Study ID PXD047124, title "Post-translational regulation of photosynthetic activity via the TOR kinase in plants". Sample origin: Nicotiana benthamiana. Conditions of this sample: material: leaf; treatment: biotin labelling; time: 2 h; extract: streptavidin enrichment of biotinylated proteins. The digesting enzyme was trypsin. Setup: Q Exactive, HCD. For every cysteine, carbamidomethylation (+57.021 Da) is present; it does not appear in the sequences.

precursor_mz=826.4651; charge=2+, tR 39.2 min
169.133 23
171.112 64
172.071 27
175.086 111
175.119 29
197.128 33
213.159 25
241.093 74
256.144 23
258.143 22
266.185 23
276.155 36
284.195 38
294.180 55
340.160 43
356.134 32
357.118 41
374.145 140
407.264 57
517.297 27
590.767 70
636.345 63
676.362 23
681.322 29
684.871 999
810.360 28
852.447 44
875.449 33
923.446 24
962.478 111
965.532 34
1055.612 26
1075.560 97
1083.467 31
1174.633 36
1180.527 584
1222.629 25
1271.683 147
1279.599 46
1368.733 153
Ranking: {"GLLPPVISTQELQEK": 0.99}
Elemental formula: C74H126N18O24; Calculated monoisotopic mass: 1650.9192 Da; Precursor error: -2.2 ppm; Share of listed intensity explained: 59%; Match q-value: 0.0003; Measured neutral mass: 1650.916 Da
Ion assignments: y12++ = 684.87, y12 = 1368.73, y11 = 1271.68, y8 = 962.48, y9 = 1075.56, b2 = 171.11, y11++ = 636.35, internal-LPPV = 407.26, internal-PPV = 294.18, b3 = 284.20, y2 = 276.16, y10 = 1174.63, internal-PV = 197.13, y7 = 875.45, y4 = 517.30, internal-VI = 213.16, internal-PV-CO = 169.13, y12-NH3++ = 676.36, b3-H2O = 266.19, y2-H2O = 258.14